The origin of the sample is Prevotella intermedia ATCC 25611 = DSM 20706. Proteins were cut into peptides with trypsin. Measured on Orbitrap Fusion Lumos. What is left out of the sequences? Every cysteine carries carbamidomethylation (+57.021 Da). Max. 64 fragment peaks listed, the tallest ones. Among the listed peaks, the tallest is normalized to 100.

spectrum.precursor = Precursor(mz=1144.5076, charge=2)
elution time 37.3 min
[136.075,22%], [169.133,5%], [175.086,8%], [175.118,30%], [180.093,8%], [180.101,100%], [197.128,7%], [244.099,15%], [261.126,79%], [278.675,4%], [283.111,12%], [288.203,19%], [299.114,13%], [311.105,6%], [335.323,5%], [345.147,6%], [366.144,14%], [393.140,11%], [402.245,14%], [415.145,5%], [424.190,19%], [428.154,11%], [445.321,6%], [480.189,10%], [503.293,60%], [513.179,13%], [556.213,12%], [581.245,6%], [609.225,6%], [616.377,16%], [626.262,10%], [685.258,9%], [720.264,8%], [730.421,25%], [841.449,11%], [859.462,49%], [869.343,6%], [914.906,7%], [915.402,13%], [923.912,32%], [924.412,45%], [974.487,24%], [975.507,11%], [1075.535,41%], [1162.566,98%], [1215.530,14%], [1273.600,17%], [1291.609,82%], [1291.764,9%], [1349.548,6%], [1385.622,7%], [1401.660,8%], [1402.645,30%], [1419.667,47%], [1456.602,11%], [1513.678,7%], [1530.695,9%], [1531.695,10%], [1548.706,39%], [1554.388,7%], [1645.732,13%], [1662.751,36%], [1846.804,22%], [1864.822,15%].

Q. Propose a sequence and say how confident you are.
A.
1) IM(+15.99)YW(+15.99)NEQESTDENITNLR	90%

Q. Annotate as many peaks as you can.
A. 136.075 [immonium Y] | 175.118 [y1] | 197.128 [b2-CH4SO] | 261.126 [b2] | 283.111 [int. M(+15.99)Y-CO] | 288.203 [y2] | 311.105 [int. M(+15.99)Y] | 366.144 [int. YW(+15.99)] | 402.245 [y3] | 424.190 [b3] | 480.189 [int. YW(+15.99)N] | 503.293 [y4] | 513.179 [int. M(+15.99)YW(+15.99)] | 609.225 [int. YW(+15.99)NE] | 616.377 [y5] | 626.262 [b4] | 730.421 [y6] | 841.449 [y7-H2O] | 859.462 [y7] | 869.343 [b6] | 923.912 [y15-H2O++] | 924.412 [y15-H2O++ M+1] | 974.487 [y8] | 1075.535 [y9] | 1162.566 [y10] | 1273.600 [y11-H2O] | 1291.609 [y11] | 1401.660 [y12-H2O] | 1402.645 [y12-NH3] | 1419.667 [y12] | 1530.695 [y13-H2O] | 1531.695 [y13-NH3] | 1548.706 [y13] | 1645.732 [y14-NH3] | 1662.751 [y14] | 1846.804 [y15-H2O] | 1864.822 [y15]

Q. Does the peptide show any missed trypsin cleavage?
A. Zero.

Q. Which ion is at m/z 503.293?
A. You are looking at y4 at m/z 503.293, which corresponds to the last 4 residues (TNLR), charge 1+.

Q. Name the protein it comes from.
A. TonB-dependent receptor (CTM50_11335, A0A2D3NDY6), residues 585 to 602 (other genes whose proteins hold it: 3).